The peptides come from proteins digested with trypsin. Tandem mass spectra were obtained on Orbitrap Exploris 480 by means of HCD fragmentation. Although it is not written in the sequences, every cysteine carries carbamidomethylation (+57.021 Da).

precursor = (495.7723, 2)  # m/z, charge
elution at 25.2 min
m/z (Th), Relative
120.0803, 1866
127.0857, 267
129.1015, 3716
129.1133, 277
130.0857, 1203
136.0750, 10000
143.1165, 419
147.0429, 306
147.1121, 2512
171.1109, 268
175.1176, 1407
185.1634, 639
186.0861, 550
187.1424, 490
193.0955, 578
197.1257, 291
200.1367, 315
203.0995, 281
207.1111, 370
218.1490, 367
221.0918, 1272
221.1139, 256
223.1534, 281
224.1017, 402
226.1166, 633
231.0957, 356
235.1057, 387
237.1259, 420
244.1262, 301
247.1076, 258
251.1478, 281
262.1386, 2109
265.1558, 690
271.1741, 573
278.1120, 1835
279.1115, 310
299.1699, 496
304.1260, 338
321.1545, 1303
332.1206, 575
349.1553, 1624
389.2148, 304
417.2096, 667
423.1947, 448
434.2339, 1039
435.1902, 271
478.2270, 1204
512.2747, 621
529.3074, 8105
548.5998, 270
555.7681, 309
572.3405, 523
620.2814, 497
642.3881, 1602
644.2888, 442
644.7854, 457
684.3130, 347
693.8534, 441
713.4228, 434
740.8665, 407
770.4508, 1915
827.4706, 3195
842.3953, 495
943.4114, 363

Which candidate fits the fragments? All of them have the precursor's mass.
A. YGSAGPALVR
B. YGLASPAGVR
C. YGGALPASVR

C, i.e. YGGALPASVR. How many b and y ions does each candidate match? 4 for A, 4 for B and 10 for C.

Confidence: secure
Annotated peaks: 136.0750: imm. Y, 529.3074: y5, 827.4706: y9, 770.4508: y8, 278.1120: b3, 349.1553: b4, 642.3881: y6, 175.1176: y1, 321.1545: a4, 221.0918: b2, 265.1558: y5²⁺, 512.2747: y5-NH3, 193.0955: a2, 186.0861: GGA internal, 299.1699: GGAL internal, 713.4228: y7, 129.1133: imm. R